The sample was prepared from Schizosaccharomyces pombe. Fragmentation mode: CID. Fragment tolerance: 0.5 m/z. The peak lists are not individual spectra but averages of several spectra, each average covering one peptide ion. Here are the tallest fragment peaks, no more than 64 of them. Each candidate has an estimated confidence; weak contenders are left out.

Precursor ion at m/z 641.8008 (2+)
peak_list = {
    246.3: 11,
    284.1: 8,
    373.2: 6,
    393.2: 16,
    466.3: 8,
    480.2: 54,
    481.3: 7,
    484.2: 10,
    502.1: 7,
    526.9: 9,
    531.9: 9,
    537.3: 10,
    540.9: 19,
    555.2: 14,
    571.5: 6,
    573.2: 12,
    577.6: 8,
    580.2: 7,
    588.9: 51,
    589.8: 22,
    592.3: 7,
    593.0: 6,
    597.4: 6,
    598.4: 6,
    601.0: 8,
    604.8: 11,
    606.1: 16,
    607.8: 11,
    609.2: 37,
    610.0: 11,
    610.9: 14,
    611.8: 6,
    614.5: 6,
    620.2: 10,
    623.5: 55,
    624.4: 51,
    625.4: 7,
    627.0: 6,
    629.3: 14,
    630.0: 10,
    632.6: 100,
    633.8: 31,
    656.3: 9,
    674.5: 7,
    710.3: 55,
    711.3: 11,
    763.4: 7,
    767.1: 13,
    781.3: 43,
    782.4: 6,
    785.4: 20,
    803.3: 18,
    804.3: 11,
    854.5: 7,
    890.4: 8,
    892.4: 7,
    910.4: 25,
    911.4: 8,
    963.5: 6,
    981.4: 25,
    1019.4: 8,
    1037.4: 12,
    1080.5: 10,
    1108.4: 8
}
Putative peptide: TTVAEATESM(+15.99)AR [high, 99%]
Backbone bonds with an ion: 10 of 11
Organism: Schizosaccharomyces pombe
Identified fragments: 284.1 = b3-H2O | 373.2 = b4 | 393.2 = y3 | 480.2 = y4 | 481.3 = y4 iso1 | 484.2 = b5-H2O | 502.1 = b5 | 531.9 = y10-H2O^2+ | 540.9 = y10^2+ | 555.2 = b6-H2O | 573.2 = b6 | 592.3 = y5-NH3 | 609.2 = y5 | 632.6 = precursor-H2O^2+ | 656.3 = b7-H2O | 710.3 = y6 | 711.3 = y6 iso1 | 763.4 = y7-H2O | 781.3 = y7 | 782.4 = y7 iso1 | 785.4 = b8-H2O | 803.3 = b8 | 804.3 = b8 iso1 | 890.4 = b9 | 892.4 = y8-H2O | 910.4 = y8 | 911.4 = y8 iso1 | 963.5 = y9-H2O | 981.4 = y9 | 1019.4 = b10-H2O | 1037.4 = b10 | 1080.5 = y10 | 1108.4 = b11